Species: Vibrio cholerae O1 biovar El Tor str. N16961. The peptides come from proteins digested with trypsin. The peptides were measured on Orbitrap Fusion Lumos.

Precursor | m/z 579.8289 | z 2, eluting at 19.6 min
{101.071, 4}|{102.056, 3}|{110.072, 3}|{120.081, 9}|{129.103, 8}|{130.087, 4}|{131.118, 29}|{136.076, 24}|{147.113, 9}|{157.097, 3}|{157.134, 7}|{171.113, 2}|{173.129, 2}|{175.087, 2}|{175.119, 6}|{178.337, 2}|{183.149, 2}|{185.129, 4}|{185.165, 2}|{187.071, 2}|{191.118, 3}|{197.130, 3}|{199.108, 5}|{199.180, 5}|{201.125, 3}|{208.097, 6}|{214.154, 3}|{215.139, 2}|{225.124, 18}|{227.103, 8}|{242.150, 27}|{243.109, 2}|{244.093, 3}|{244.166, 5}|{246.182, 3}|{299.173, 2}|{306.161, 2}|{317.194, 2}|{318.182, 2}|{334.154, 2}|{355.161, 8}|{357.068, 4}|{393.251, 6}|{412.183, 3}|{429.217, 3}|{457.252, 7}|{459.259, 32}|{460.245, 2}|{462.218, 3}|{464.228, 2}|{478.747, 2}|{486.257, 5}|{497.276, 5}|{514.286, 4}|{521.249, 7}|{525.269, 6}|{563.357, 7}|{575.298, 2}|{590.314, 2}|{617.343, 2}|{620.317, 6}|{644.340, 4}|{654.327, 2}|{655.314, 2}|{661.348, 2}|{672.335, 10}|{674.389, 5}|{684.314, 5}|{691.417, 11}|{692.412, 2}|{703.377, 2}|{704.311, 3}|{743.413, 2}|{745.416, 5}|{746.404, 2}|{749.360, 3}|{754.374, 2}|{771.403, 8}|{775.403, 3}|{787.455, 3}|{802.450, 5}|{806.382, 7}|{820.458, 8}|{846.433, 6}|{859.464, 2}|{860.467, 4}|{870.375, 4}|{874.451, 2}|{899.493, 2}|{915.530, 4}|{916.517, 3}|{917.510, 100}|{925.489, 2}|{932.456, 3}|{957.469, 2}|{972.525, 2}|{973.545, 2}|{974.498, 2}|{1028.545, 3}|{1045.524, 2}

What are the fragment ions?
y(1) +K	147.113
y(2) +V	246.182
y(3) +F	393.251
y(5) +GL	563.357
y(6) +Q	691.417
y(7) +E	820.458
y(8) +P	917.510
y(8)(2+)	459.259
b(2) +LQ	242.150
y(1)-H2O	129.103
y(1)-NH3	130.087
y(6)-NH3	674.389
y(7)-H2O	802.450
y(8)-H2O	899.493
y(9)-NH3	1028.545
y(9)-H2O(2+)	514.286
b(2)-NH3	225.124
a(2)	214.154
internal GL	171.113
internal PE-CO	199.108
internal PE	227.103
internal QGL	299.173
internal GLF	318.182
internal QPE	355.161
internal PEQG	412.183
internal PEQGL	525.269
internal PEQGLF	672.335
immonium Q	101.071
immonium E	102.056
immonium F	120.081

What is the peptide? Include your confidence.
LQPEQGLFVK - very high, 99%

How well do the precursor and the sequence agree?
Calculated m/z 579.8295 implies an error of -1.0 ppm.

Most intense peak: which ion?
m/z 917.510: y(8), the last 8 residues (PEQGLFVK), charge 1+.

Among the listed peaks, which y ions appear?
y1, y2, y3, y5, y6, y7 and y8.